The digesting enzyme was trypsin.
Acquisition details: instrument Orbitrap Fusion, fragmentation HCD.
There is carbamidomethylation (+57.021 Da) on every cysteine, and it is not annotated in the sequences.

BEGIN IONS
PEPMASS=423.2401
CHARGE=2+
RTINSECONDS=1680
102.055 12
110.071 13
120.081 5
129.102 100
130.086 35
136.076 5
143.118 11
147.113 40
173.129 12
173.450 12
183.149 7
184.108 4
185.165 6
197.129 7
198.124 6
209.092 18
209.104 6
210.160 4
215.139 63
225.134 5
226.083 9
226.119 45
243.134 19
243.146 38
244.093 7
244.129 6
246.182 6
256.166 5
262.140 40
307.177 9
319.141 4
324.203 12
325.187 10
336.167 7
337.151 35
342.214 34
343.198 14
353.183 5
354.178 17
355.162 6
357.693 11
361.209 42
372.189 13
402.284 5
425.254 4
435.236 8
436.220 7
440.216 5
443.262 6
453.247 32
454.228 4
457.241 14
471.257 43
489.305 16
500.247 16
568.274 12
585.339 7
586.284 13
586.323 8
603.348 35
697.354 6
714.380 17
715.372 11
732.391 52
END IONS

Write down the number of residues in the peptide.
Number of residues: 7.

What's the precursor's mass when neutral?
844.466 Da, calculated as (m/z − 1.00728) × 2.

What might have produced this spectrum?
{"IENKVDK": "99%"}

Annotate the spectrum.
y1 at 147.113 | y2 at 262.140 | y3 at 361.209 | y4 at 489.305 | y5 at 603.348 | y6 at 732.391 | b2 at 243.134 | y1-H2O at 129.102 | y1-NH3 at 130.086 | y2-H2O at 244.129 | y3-H2O at 343.198 | y5-H2O at 585.339 | y5-NH3 at 586.323 | y6-H2O at 714.380 | y6-H2O++ at 357.693 | a2 at 215.139 | int. NKV at 342.214 | int. ENK-H2O at 354.178 | int. ENK at 372.189 | int. NKVD at 457.241 | int. ENKV at 471.257 | immonium E at 102.055

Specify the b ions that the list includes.
b2.